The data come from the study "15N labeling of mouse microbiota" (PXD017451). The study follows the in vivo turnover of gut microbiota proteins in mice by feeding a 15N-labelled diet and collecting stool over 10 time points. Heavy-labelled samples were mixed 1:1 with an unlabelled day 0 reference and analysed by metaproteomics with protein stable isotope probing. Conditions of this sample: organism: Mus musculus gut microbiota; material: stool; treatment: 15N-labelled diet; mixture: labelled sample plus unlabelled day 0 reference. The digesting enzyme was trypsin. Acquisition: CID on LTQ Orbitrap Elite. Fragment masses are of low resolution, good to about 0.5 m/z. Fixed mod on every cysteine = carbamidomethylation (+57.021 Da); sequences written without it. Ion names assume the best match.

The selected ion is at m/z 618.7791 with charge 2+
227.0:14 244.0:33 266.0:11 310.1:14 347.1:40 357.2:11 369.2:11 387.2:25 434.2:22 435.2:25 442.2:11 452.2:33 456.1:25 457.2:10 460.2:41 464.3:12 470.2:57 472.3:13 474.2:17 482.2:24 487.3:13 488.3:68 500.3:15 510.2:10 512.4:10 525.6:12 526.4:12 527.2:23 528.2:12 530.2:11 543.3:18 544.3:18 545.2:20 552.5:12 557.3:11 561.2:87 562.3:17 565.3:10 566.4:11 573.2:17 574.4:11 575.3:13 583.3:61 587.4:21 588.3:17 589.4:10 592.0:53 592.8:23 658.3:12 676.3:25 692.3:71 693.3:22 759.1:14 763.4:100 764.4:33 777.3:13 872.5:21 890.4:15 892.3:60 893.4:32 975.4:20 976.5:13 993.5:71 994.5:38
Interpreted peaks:
mz,ion
347.1,y3 +GDR
460.2,y4 +L
561.2,y5 +T
692.3,y6 +M
763.4,y7 +A
892.3,y8 +E
993.5,y9 +T
244.0,b2 +DQ
474.2,b4 +TE
545.2,b5 +A
676.3,b6 +M
777.3,b7 +T
890.4,b8 +L
442.2,y4-H2O
543.3,y5-H2O
975.4,y9-H2O
227.0,b2-NH3
456.1,b4-H2O
527.2,b5-H2O
658.3,b6-H2O
562.3,y5 isotope
693.3,y6 isotope
764.4,y7 isotope
893.4,y8 isotope
976.5,y9-H2O isotope
994.5,y9 isotope
Assignment: DQTEAMTLGDR 99%
Chemical formula: C48H81N15O21S
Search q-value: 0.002
Precursor neutral mass: 1235.544 Da
Cleavage: one end was not made by the enzyme
Order not fixed by the main ion series: D1-Q2, G9-R11